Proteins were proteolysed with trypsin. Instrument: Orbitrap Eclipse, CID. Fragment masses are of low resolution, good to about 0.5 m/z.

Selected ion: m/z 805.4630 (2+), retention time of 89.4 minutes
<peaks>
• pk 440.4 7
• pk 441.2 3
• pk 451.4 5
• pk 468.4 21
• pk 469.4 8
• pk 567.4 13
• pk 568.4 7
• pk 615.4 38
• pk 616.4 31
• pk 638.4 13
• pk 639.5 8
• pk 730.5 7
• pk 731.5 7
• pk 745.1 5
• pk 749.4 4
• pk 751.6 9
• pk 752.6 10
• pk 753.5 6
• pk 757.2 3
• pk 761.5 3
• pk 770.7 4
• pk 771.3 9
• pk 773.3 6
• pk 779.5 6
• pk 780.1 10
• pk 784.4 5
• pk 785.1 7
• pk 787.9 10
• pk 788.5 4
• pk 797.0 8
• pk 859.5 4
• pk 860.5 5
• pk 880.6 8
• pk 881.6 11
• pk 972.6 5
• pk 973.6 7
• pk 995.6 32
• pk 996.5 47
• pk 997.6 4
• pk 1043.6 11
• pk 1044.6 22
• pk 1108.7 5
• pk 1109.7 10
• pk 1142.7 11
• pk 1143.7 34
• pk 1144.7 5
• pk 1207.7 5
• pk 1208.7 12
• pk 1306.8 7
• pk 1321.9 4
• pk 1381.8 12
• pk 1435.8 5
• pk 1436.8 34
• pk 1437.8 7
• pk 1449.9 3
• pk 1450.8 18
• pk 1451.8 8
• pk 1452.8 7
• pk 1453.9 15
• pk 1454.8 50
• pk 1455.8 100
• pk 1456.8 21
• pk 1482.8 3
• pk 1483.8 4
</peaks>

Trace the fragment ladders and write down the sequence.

Since the precursor at m/z 805.4630 has charge 2+, its neutral mass is 1608.911 Da.

y-ion ladder, read starting at the C-terminus, from H2O plus a proton (19.018):
y? 615.4: +596.4 = a gap (residues unknown)
y? 730.5: +115.1 = D
y? 859.5: +129.0 = E
y? 972.6: +113.1 = L/I
y? 1043.6: +71.0 = A
y? 1142.7: +99.1 = V
Spacing between the final y ion and MH+: 467.2 = Y with the terminal +304.21

The b ions, taken from the N-terminus, build up from a proton (1.007):
b1 468.4: +467.4 = Y with the terminal +304.21
b2 567.4: +99.0 = V
b3 638.4: +71.0 = A
b4 751.6: +113.2 = L/I
b5 880.6: +129.0 = E
b6 995.6: +115.0 = D
b7 1108.7: +113.1 = L/I
b8 1207.7: +99.0 = V
b10 1435.8: +228.1 = a gap, perhaps D + L/I, or E + V, or M + P, or N + N
Step from the final b ion to the whole peptide (MH+ - H2O): 156.1 = R

Result: (tmtpro)-YVALEDLV<228.1>R, incomplete where a mass is shown. L = Leu or Ile.

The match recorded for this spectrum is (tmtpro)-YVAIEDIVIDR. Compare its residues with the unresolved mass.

The gap of 228.1 is ID, calculated 228.111.
Calculated mass 1608.905 Da; observed 1608.911 Da.

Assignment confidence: 99%
Peak labels: a1 440.4, b1 468.4, b1+i 469.4, b2 567.4, y5 615.4, b3 638.4, y6 730.5, b4 751.6, y7 859.5, b5 880.6, y8 972.6, b6 995.6, y9 1043.6, b7 1108.7, y10 1142.7, b8 1207.7, b10 1435.8